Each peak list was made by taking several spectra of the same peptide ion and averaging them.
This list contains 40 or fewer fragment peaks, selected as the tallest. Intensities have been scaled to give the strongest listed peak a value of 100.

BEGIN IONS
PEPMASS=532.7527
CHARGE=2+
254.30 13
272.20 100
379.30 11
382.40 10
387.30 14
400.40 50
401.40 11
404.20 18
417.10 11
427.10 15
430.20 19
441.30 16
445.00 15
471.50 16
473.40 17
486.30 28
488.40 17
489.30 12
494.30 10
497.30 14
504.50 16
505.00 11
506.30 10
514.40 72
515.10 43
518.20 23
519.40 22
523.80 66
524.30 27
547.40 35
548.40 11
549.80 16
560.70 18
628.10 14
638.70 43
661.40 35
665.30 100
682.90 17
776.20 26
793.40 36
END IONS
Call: C(+39.99)FLNFQPR
Posterior probability: 99%
Matched intensity: 47%
Protein match: E3 ubiquitin-protein ligase ptr1 (ptr1, O13834)
Protein positions: 1611-1618
Species: Schizosaccharomyces pombe
Residues the ladder does not order: C1-L3, P7-R8
Identified fragments: y(2) = 272.20, y(3) = 400.40, y(4) = 547.40, y(5) = 661.40, b(3) = 404.20, b(4) = 518.20, b(5) = 665.30, b(6) = 793.40, y(2)-H2O = 254.30, precursor-H2O^2+ = 523.80, y(3) iso1 = 401.40, y(4) iso1 = 548.40

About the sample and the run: Source organism: Schizosaccharomyces pombe. Acquired with CID fragmentation. The fragment scans are low resolution (about ±0.5 m/z).